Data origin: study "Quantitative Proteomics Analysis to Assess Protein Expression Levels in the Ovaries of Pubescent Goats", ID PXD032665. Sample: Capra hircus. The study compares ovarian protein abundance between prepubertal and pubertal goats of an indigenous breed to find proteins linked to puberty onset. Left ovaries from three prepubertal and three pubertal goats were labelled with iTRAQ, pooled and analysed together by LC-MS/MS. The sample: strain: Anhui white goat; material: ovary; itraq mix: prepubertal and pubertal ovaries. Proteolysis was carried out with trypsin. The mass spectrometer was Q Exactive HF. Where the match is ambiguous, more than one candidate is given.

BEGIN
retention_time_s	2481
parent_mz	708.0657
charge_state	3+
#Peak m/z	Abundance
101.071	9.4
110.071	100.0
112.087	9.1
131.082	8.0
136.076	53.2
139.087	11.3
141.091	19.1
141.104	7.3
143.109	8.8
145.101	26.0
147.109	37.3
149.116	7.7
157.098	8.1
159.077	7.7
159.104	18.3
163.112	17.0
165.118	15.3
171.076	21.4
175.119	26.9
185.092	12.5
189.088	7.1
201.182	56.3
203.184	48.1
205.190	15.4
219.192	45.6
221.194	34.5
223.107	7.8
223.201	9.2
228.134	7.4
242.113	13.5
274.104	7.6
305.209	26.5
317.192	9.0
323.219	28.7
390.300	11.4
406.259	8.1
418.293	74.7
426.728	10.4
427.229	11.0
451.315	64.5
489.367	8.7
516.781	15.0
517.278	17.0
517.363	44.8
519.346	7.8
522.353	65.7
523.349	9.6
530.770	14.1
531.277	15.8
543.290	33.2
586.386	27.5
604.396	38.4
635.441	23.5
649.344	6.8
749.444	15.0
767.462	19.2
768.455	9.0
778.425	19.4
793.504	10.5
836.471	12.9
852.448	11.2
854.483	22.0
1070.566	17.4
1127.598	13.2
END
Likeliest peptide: [+304.2054]-LVSYSTN[+0.9840]GTTSALAK[+304.2054]
Conf.: very strong, 98%
Modifications: an iTRAQ 8-plex tag on the N-terminus, deamidation on N7 and an iTRAQ 8-plex tag on K15; Molecular formula: C79[13C]14H156N22[15N]2O31; Error: -1.2 ppm; Matched intensity: 40%; Cleavages seen: 11 of 14; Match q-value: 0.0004; Source protein: NAD(+) hydrolase SARM1 (SARM1, A0A452DP93); Species: Capra hircus; Precursor neutral mass: 2121.175 Da
Marked peaks:
136.08 imm Y
274.10 int(TN[+0.9840]G)
305.21 whole tag
390.30 a1
418.29 b1
451.32 y1
489.37 a2
517.36 b2
522.35 y2
586.39 b3-H2O
604.40 b3
635.44 y3
749.44 b4-H2O
767.46 b4
793.50 y5
836.47 b5-H2O
854.48 b5
1070.57 b7
1127.60 b8